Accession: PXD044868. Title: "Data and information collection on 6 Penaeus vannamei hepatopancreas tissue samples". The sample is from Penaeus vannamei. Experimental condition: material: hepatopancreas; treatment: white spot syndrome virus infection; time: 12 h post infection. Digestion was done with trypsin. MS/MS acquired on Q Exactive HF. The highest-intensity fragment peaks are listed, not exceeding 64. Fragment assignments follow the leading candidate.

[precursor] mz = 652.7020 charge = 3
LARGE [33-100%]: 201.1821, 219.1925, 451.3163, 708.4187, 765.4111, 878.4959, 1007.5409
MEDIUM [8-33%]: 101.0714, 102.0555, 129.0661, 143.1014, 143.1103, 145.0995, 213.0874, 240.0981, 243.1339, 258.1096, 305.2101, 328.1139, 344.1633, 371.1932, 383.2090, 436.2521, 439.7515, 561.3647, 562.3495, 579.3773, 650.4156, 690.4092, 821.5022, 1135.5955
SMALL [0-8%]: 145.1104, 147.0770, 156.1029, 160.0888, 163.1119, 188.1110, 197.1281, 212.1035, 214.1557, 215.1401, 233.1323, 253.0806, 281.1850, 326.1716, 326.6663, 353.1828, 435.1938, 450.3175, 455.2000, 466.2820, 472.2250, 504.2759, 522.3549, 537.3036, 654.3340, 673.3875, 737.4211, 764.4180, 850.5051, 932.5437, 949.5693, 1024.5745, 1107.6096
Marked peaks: [(451.3163, "y1 +K[+304.2054]"), (579.3773, "y2 +Q"), (708.4187, "y3 +E"), (821.5022, "y4 +I"), (949.5693, "y5 +Q"), (436.2521, "b1 +[+304.2054]-M"), (537.3036, "b2 +T"), (765.4111, "b4 +DL"), (878.4959, "b5 +L"), (1007.5409, "b6 +E"), (1135.5955, "b7 +Q"), (561.3647, "y2-H2O"), (562.3495, "y2-NH3"), (690.4092, "y3-H2O"), (932.5437, "y5-NH3"), (466.2820, "y5-H2O++"), (737.4211, "a4"), (850.5051, "a5"), (215.1401, "internal LE-CO"), (240.0981, "internal EQ-H2O"), (243.1339, "internal LE"), (258.1096, "internal EQ"), (353.1828, "internal LEQ-H2O"), (371.1932, "internal LEQ"), (101.0714, "imm Q"), (102.0555, "imm E"), (305.2101, "intact tag")]
Candidate peptides:
  [+304.2054]-MTDLLEQIEQK[+304.2054]	99%
Modifications: an iTRAQ 8-plex tag on the N-terminus and an iTRAQ 8-plex tag on K11 | Elemental formula: C71[13C]14H146N20[15N]2O27S | Theoretical neutral mass: 1955.0859 Da | Matched intensity: 65% | Bonds covered: 9 of 10 | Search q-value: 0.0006 | Source protein: Receptor expression-enhancing protein (C7M84_004899, A0A3R7PTC9)